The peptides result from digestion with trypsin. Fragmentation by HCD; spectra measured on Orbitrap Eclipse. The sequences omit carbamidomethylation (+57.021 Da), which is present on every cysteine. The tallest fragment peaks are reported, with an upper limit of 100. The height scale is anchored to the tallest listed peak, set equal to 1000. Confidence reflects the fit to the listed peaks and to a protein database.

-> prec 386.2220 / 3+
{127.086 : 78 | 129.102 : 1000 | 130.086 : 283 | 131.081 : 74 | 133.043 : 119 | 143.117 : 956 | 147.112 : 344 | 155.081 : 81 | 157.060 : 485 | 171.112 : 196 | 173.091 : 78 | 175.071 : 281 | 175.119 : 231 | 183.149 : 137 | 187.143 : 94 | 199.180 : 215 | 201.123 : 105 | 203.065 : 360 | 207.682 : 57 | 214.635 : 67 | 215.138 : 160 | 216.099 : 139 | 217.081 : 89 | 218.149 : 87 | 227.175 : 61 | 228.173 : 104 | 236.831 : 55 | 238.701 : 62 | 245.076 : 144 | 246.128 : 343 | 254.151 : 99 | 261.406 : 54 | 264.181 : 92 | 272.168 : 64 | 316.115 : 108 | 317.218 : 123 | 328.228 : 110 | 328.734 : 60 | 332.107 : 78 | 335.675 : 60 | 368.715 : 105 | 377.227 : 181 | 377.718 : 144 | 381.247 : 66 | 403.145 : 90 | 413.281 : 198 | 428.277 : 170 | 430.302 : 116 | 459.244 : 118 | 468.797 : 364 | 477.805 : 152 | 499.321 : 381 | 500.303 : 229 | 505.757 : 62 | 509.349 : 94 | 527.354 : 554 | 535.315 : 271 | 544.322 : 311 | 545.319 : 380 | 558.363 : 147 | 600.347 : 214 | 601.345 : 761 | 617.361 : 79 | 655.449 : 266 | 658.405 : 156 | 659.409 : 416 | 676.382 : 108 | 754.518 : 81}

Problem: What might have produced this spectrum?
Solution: SDEAVKPLGIK
P(correct): 99%
Lower-ranked matches: n/a

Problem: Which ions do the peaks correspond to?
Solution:
129.102 y1-H2O
130.086 y1-NH3
147.112 y1
175.071 a2
203.065 b2
264.181 y5++
316.115 int. DEA
317.218 y3
328.228 y6++
332.107 b3
381.247 int. PLGI
403.145 b4
413.281 y8++
430.302 y4
468.797 y9-H2O++
477.805 y9++
527.354 y5
535.315 y10++
655.449 y6
754.518 y7

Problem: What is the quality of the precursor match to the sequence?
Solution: Theoretical m/z = 386.2239, thus error = -5.0 ppm.